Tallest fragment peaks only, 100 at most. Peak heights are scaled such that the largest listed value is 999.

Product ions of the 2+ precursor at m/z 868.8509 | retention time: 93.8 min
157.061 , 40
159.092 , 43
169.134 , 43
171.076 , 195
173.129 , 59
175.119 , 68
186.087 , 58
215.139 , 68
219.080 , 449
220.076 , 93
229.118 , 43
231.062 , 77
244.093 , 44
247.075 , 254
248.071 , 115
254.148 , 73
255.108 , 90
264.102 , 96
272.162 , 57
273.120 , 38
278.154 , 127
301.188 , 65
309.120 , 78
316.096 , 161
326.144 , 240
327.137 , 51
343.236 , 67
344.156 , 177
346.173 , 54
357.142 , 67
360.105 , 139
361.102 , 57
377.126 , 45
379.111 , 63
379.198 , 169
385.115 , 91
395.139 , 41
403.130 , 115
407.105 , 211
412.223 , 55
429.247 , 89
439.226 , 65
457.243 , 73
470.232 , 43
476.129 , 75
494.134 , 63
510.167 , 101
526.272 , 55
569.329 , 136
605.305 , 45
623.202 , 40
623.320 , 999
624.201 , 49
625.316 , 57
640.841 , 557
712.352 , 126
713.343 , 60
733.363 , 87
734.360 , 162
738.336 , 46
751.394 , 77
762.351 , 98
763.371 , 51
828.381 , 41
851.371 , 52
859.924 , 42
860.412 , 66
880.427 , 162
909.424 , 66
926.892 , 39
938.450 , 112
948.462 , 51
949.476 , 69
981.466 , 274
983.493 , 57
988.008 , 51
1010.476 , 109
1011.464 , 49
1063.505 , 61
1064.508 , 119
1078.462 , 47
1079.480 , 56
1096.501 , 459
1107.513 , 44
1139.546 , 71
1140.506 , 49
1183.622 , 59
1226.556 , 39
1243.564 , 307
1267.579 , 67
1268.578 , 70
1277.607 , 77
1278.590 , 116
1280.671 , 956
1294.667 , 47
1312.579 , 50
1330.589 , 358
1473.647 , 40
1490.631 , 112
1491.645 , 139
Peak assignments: y(2) +MK at 278.15; y(3) +T at 379.20; y(4) +F at 526.27; y(5) +P at 623.32; y(6) +Q at 751.39; y(7) +E at 880.43; y(8) +T at 981.47; y(9) +D at 1096.50; y(10) +F at 1243.56; y(11) +S at 1330.59; y(12) +C[+57.0215] at 1490.63; b(2) +DM at 247.08; b(3) +C[+57.0215] at 407.11; b(4) +S at 494.13; y(5)-H2O at 605.31; y(6)-H2O at 733.36; y(6)-NH3 at 734.36; y(9)-NH3 at 1079.48; y(10)-NH3 at 1226.56; y(11)-H2O at 1312.58; b(4)-H2O at 476.13; b(5)-H2O at 623.20; a(2) at 219.08; a(3) at 379.11; internal C[+57.0215]SF-H2O at 377.13; internal C[+57.0215]SF at 395.14; internal C[+57.0215]SFD at 510.17; y(12) M+1 at 1491.65
Top hit: DMC[+57.0215]SFDTEQPFTMK
ID confidence: 0.99
Competing matches: none
Modifications: carbamidomethylation on C3
Intensity explained: 42%
Order taken from the database: D1-M2, M13-K14
Likely co-fragmented peptide: GQSAIPPC[+57.0215]MILPEPVK, 2+, precursor 868.96. Ions: b(2) at 186.09; b(3) at 273.12; y(3) at 343.24; b(4) at 344.16; b(5) at 457.24; y(5) at 569.33; y(10) at 1183.62; y(11) at 1280.67

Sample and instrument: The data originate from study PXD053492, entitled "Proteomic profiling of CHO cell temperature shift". The sample originates from Cricetulus griseus. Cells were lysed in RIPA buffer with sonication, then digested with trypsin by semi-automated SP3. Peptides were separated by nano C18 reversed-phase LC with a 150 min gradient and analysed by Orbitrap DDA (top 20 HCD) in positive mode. Sample conditions: strain: CHO-K1 (monoclonal antibody producing); material: cells; medium: SFM-II; treatment: 37 °C (no shift). The digestion used trypsin. Fragment spectra were generated by HCD and measured on Orbitrap Eclipse.